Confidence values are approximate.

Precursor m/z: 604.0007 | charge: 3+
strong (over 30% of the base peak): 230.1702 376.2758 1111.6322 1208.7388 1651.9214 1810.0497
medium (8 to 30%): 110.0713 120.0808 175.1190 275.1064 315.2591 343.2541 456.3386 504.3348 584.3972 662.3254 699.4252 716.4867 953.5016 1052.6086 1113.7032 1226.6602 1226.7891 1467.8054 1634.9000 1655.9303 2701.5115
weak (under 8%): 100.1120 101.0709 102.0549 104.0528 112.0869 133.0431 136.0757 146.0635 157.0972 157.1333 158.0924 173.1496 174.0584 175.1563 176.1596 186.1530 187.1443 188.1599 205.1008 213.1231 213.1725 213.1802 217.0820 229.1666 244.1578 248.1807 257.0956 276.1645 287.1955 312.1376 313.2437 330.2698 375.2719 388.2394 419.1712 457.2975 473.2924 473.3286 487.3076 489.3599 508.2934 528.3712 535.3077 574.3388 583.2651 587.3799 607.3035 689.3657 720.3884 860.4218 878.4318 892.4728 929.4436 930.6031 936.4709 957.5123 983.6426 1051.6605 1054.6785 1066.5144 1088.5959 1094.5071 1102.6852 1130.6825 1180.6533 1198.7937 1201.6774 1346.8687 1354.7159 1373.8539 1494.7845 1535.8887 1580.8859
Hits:
1) (+42.01)-MTMDK(+229.16)SELVQK(+229.16), probable, 90%
Modified residues: acetylation on the N-terminus, a TMT 6/10/11-plex tag on K5 and a TMT 6/10/11-plex tag on K11 | Calculated mass: 1808.9782 Da | Precursor error: +1.1 ppm | Bond coverage: 6 of 10 | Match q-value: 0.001 | Species: Homo sapiens | Order not fixed by the main ion series: M3-K5, S6-E7, L8-V9
Annotated peaks: cleaved tag (230.1702); y1 (376.2758); y2 (504.3348); b2 (275.1064); y4 (716.4867); y2-NH3 (487.3076); immonium M (104.0528); b7 (1094.5071); a7 (1066.5144); b5-H2O (860.4218); immonium Q (101.0709); b2-H2O (257.0956); a1 (146.0635); b1 (174.0584); immonium E (102.0549); b5 (878.4318); y9 (1535.8887); y2-NH3^2 (244.1578)

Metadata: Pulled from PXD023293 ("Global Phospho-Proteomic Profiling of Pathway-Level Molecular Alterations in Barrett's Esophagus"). The sample was taken from Homo sapiens. Experimental condition: material: esophageal biopsy; multiplexed: Barrett's esophagus, paired adjacent normal and non-Barrett's control biopsies. Protease for the digest: trypsin. Spectrometer: Q Exactive HF-X. These are deconvoluted peaks, so an ion of higher charge, the precursor included, can appear at its 1+ m/z.